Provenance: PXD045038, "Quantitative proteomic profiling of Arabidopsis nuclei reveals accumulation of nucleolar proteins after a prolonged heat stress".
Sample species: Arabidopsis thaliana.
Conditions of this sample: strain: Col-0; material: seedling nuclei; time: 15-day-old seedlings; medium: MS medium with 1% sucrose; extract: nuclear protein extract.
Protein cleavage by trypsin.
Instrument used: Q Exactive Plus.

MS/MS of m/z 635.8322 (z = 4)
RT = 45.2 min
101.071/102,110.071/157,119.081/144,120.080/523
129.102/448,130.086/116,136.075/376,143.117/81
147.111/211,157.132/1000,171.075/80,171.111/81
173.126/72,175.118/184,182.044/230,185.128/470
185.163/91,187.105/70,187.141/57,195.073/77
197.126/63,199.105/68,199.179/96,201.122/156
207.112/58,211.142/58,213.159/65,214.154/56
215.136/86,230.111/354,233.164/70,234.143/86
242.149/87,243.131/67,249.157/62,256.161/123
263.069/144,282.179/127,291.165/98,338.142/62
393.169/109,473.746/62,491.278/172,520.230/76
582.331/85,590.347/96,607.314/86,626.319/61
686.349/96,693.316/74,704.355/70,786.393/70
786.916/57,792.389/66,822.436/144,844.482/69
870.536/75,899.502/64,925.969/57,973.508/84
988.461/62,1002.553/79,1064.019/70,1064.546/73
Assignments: y1 at 147.111 | y2 at 234.143 | y3 at 291.165 | y5 at 491.278 | y6 at 590.347 | y10 at 1002.553 | y17++ at 925.969 | b2 at 185.128 | y1-H2O at 129.102 | y1-NH3 at 130.086 | y18-H2O++ at 973.508 | a2 at 157.132 | internal LG-CO at 143.117 | internal LG at 171.111 | internal SL-CO at 173.126 | internal LV-CO at 185.163 | internal VS at 187.105 | internal IT-CO at 187.141 | internal IT-H2O at 197.126 | internal SL at 201.122 | internal LV at 213.159 | internal QL-CO at 214.154 | internal IT at 215.136 | internal TQ at 230.111 | internal QL at 242.149 | imm Q at 101.071 | imm H at 110.071 | imm F at 120.080 | imm Y at 136.075
Suggested sequence: AITQYIAHFYSDKGNQLVSLGSK (fairly confident)
Formula: C115H178N30O35
Monoisotopic mass: 2539.3071 Da
Error: -2.9 ppm
Intensity explained: 63%
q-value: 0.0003
From protein: Glutathione S-transferase F7 (GSTF7, Q9SRY5)
Precursor neutral mass: 2539.300 Da